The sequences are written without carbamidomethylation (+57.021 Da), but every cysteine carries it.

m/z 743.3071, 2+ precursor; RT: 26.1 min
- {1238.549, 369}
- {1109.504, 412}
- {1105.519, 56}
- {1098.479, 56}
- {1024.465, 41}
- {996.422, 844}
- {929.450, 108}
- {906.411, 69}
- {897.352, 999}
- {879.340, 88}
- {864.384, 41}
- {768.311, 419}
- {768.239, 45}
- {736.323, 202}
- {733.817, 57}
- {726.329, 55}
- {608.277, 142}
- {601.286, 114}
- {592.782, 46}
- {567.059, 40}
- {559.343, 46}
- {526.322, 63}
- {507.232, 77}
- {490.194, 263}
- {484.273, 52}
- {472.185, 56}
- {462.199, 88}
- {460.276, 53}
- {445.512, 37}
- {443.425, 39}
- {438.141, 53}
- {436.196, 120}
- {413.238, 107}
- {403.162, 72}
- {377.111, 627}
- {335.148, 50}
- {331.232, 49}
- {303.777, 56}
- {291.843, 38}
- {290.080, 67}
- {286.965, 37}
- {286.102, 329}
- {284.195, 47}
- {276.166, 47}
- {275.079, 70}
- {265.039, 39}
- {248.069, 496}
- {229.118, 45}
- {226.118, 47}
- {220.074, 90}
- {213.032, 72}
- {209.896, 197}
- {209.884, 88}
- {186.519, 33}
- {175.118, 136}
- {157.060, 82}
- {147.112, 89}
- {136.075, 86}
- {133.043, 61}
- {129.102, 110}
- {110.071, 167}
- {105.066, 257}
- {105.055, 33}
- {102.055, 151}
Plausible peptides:
- SCELVECTATCR (0.99)
Elemental formula: C56H96N18O23S3
Mass error: -4.1 ppm
Cleavages seen: 10 of 11
Stretches of unproven order: S1-C2
Ion assignments: 175.118 = y(1), 335.148 = y(2), 436.196 = y(3), 507.232 = y(4), 608.277 = y(5), 768.311 = y(6), 897.352 = y(7), 996.422 = y(8), 1109.504 = y(9), 1238.549 = y(10), 248.069 = b(2), 377.111 = b(3), 490.194 = b(4), 879.340 = y(7)-H2O, 472.185 = b(4)-H2O, 220.074 = a(2), 462.199 = a(4), 229.118 = internal-VE, 290.080 = internal-CE, 403.162 = internal-CEL, 102.055 = imm E, 133.043 = imm C(cam)

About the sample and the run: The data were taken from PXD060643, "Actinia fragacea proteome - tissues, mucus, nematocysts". The sample under study is from Actinia fragacea. Digestion protease: trypsin. Note that the data were acquired on Q Exactive HF with HCD fragmentation.